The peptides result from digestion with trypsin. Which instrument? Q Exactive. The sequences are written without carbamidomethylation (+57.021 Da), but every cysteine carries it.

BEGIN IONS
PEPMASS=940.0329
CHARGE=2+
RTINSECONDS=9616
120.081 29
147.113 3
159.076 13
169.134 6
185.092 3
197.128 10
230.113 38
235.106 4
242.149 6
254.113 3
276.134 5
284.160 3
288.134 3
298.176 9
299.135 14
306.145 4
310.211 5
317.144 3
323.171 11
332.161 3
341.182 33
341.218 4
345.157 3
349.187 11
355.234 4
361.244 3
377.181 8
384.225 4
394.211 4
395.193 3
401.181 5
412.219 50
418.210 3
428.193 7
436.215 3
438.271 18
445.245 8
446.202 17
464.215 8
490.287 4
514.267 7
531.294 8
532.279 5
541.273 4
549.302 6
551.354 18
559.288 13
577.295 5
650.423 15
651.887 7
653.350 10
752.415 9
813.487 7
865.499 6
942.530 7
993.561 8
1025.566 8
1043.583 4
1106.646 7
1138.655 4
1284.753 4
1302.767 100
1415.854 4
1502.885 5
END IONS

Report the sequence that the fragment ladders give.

The precursor at m/z 940.0329 with charge 2+ has a neutral mass of 1878.051 Da.

y series, reading in from the C-terminus, initial value water plus a proton (19.018):
y1 147.113: +128.095 = K
y3 361.244: +214.131 = possibly L/I + T
y4 490.287: +129.043 = E
y5 653.350: +163.063 = Y
y6 752.415: +99.065 = V
y7 865.499: +113.084 = L/I
y8 993.561: +128.062 = Q
y9 1106.646: +113.085 = L/I
y11 1302.767: +196.121 = possibly P + V
y12 1415.854: +113.087 = L/I
y13 1502.885: +87.031 = S
Delta (MH+ - last y): 376.17 = unidentified residues

b ladder (N-terminus first), start = proton (1.007):
b2 159.076: +158.069 = possibly A + S, or G + T
b3 230.113: +71.037 = A
b4 377.181: +147.068 = F
b5 464.215: +87.034 = S
b6 577.295: +113.080 = L/I

From these steps alone: [158.069]AFSL[196.121]LQLVYE[214.131]K. L = Leu or Ile.

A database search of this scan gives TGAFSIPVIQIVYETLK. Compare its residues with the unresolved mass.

- TG: calculated 158.069, observed 158.069
- PV: calculated 196.121, observed 196.121
- TL: calculated 214.132, observed 214.131
Whole peptide: calculated 1878.050 Da, measured 1878.051.

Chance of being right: 99%
Fragment annotation: y11 at 1302.767 | b3 at 230.113 | imm(F) at 120.081 | int PVIQI at 551.354 | int PVIQ at 438.271 | b5-H2O at 446.202 | int PVIQIV at 650.423 | b2 at 159.076 | b6-H2O at 559.288 | a4 at 349.187 | y5 at 653.350 | int PV at 197.128 | y6 at 752.415 | int SIP at 298.176 | int FSIP at 445.245 | b4 at 377.181 | y8 at 993.561 | b5 at 464.215 | y9 at 1106.646 | y11²⁺ at 651.887 | y7 at 865.499 | a6 at 549.302 | int IQ at 242.149 | int PV-CO at 169.134 | y13 at 1502.885 | b6 at 577.295 | int IPV at 310.211 | int GAF at 276.134 | y12 at 1415.854 | int AFS at 306.145 | int VIQ at 341.218 | y4 at 490.287 | int IQI at 355.234 | y11-H2O at 1284.753 | int FS at 235.106 | y3 at 361.244 | int AFS-H2O at 288.134 | y1 at 147.113